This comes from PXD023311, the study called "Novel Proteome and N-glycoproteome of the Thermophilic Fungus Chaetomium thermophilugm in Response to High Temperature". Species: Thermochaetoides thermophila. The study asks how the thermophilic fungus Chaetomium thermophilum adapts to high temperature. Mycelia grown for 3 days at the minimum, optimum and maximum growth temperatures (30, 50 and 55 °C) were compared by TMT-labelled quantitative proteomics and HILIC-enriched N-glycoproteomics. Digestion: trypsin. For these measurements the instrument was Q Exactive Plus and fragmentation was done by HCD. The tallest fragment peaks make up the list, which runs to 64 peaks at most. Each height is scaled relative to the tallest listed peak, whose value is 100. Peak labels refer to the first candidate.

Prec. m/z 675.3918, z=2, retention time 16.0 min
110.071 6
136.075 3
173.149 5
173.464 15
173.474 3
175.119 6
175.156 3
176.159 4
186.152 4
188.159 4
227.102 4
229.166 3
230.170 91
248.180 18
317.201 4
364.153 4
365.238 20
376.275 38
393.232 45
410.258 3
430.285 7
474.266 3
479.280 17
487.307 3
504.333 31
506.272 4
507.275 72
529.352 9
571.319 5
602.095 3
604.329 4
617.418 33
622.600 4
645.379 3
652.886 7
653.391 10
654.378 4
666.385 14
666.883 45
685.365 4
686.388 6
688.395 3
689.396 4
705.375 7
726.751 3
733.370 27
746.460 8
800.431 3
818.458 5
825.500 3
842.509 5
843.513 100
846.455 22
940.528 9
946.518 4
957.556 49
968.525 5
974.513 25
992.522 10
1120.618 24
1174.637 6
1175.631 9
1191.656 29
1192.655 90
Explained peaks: y5 (843.51); cleaved tag (230.17); b2 (507.28); y6 (957.56); b1 (393.23); precursor-NH3 2+ (666.88); y1 (376.28); y3 (617.42); y2 (504.33); b4 (733.37); b6 (974.51); b5 (846.46); a1 (365.24); y6 2+ (479.28); precursor-H2O 2+ (666.39); y6-NH3 (940.53); y4 (746.46); a4 (705.38); a5 (818.46); b3 (604.33); a6 (946.52); internal-PE (227.10); y5-H2O (825.50); y2-NH3 (487.31); immonium Y (136.08)
Assignment: (+229.16)-YNPELQK(+229.16)
Conf.: firm, 99%
PTMs: a TMT 6/10/11-plex tag on the N-terminus and a TMT 6/10/11-plex tag on K7; Calculated monoisotopic mass: 1348.7756 Da; Error: -4.9 ppm; Explained intensity: 66%; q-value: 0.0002; Protein match: Cytochrome b mRNA-processing protein 4 (CTHT_0014400, G0S1Q1)